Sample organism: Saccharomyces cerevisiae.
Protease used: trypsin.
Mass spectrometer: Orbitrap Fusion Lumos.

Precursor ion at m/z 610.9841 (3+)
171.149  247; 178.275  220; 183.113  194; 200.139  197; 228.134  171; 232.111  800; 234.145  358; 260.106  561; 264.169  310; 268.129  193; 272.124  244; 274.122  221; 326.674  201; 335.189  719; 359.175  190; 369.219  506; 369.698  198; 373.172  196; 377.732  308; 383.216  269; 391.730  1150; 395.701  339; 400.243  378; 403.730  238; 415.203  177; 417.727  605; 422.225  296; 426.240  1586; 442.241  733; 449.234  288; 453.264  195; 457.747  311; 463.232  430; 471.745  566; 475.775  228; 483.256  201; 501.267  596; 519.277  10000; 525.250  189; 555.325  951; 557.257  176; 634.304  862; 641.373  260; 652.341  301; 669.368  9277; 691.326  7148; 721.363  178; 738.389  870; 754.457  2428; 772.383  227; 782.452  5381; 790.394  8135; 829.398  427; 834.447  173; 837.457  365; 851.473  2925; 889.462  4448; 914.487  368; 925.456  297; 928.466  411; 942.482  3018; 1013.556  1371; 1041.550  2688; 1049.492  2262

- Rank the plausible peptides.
  LRGDINIC(cam)VVGDPSTSK
Assignment confidence: secure, 99%

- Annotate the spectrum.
  y5 519.277; b6 669.368; y8 790.394; y7 691.326; b7 782.452; y9 889.462; b8 942.482; b9 1041.550; a7 754.457; y10 1049.492; a9 1013.556; b7++ 391.730; b5 555.325; y6 634.304; int. C(cam)V-CO 232.111; b4 442.241; y3 335.189; y5-H2O 501.267; b8++ 471.745; int. C(cam)V 260.106; b8-NH3++ 463.232; a8 914.487; y2 234.145; y8++ 395.701; b6-NH3 652.341; b8-NH3 925.456; y4 422.225; b7-NH3++ 383.216; a6 641.373; int. VGD 272.124; y8-H2O 772.383; int. IC(cam) 274.122; b6-NH3++ 326.674; int. IN-CO 200.139; int. PSTS 373.172; int. C(cam)VV 359.175; y10++ 525.250; int. IN 228.134

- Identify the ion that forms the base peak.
  The signal at m/z 519.277 is annotated y5: the last 5 residues (PSTSK), charge 1+.